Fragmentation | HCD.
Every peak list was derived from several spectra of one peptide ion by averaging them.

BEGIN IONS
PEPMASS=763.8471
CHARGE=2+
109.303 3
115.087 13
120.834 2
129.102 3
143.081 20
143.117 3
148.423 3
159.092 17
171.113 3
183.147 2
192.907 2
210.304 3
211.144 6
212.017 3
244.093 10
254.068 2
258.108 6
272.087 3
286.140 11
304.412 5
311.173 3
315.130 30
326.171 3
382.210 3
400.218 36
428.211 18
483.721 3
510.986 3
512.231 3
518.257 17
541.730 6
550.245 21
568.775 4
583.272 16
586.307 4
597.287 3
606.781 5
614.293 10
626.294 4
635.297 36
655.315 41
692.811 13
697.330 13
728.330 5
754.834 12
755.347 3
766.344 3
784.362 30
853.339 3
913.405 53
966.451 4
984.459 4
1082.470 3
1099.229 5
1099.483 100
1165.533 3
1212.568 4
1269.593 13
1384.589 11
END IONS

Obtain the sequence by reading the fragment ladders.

The 2+ precursor at m/z 763.8471 corresponds to a neutral mass of 1525.680 Da.

y series | from C-terminus | start H2O + H+ (19.018):
y? 518.257: +499.239 = a gap that this step does not resolve
y? 655.315: +137.058 = H
y? 784.362: +129.047 = E
y? 913.405: +129.043 = E
y? 1099.483: +186.078 = W
y? 1212.568: +113.085 = L/I
y? 1269.593: +57.025 = G
From the last y ion to the whole peptide (MH+): 257.09 = a gap that may be E + Q (this step gives no order)

b ladder as read from the N-terminus, with a proton (1.007) as the base:
b2 143.081: +142.074 = perhaps A + A
b3 258.108: +115.027 = D
b4 315.130: +57.022 = G
b5 428.211: +113.081 = L/I
b6 614.293: +186.082 = W
b? 1165.533: +551.240 = a gap that this step does not resolve
MH+ - H2O - last b ion: 343.14 = a gap that this step does not resolve

Joining the ladders at b 1165.533 and y 518.257: 156.10 = R

Result: <gap 142.074>DGLWEEHR<gap 343.14>, incomplete where a mass is shown. I and L are not distinguished.

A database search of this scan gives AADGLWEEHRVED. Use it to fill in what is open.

142.074 = AA (calculated 142.074)
343.14 = VED (calculated 343.138)
Peptide mass: 1525.680 Da (calculated).

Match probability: 99%
Marked peaks:
| m/z | ion |
|---|---|
| 518.257 | y4 |
| 655.315 | y5 |
| 784.362 | y6 |
| 913.405 | y7 |
| 1099.483 | y8 |
| 550.245 | y8++ |
| 1212.568 | y9 |
| 606.781 | y9++ |
| 1269.593 | y10 |
| 635.297 | y10++ |
| 692.811 | y11++ |
| 728.330 | y12++ |
| 143.081 | b2 |
| 258.108 | b3 |
| 315.130 | b4 |
| 428.211 | b5 |
| 614.293 | b6 |
| 1165.533 | b10 |
| 583.272 | b10++ |
| 697.330 | b12++ |
| 766.344 | y6-H2O |
| 1082.470 | y8-NH3 |
| 541.730 | y8-NH3++ |
| 626.294 | y10-H2O++ |
| 115.087 | a2 |
| 400.218 | a5 |
| 586.307 | a6 |
| 754.834 | precursor-H2O++ |
| 143.117 | int. GL-CO |
| 171.113 | int. GL |
| 244.093 | int. ADG |
| 286.140 | int. DGL |
| 159.092 | Imm-W |
| 755.347 | precursor-H2O++ 13C |